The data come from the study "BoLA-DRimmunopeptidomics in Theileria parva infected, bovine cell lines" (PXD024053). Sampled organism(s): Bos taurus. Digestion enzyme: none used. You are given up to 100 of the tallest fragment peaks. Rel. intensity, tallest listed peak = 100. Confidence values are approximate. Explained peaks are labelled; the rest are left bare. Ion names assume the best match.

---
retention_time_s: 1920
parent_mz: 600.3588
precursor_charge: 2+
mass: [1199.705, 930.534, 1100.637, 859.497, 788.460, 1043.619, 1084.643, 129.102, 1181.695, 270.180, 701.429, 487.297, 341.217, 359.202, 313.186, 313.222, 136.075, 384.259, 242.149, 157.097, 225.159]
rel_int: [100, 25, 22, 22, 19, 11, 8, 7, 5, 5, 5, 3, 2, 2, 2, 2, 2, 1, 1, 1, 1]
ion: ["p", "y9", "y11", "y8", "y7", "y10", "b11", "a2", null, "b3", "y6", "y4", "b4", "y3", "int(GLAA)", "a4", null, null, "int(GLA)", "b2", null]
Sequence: VGLAASTLKSRP (99%)
Mods: none
Monoisotopic mass: 1198.7034 Da
Bonds covered: 9 of 11
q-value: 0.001
Organism: Bos taurus
Residues the ladder does not order: T7-L8, S10-R11